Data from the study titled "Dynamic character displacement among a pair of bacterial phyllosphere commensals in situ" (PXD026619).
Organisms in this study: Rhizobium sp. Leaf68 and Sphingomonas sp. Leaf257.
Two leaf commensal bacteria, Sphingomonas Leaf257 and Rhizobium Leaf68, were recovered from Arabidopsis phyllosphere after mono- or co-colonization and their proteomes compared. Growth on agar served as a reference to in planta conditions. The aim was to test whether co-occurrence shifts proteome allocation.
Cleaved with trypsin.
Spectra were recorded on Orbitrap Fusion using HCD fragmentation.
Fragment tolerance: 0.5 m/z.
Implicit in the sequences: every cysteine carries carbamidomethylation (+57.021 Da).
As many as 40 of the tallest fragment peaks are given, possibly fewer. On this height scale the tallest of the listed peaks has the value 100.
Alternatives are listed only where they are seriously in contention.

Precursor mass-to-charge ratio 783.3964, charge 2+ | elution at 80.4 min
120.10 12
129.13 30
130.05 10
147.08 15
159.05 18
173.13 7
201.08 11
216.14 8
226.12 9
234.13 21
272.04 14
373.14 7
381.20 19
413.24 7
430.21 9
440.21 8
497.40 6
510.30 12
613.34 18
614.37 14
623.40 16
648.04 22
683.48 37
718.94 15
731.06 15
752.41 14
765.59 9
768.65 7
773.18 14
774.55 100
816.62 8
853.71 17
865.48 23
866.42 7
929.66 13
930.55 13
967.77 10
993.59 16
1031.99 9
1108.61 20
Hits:
1) EAAWDKLELEFSK, secure
Error: +0.6 ppm | Explained intensity: 72% | Cleavages seen: 12 of 12 | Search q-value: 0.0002 | Protein match: 30S ribosomal protein S1 (rpsA, A0A147J5T8) | Position in protein: 99-111 | Order not shown by the fragments: none
Peak annotations:
120.10,immonium F
129.13,y1-H2O
147.08,y1
159.05,immonium W
173.13,a2
201.08,b2
216.14,y2-H2O
234.13,y2
272.04,b3
381.20,y3
430.21,a4
440.21,b4-H2O
497.40,y8++
510.30,y4
623.40,y5
648.04,y10++
683.48,y11++
718.94,y12++
752.41,y6
774.55,prec-H2O++
865.48,y7
866.42,y7 isotope
993.59,y8
1108.61,y9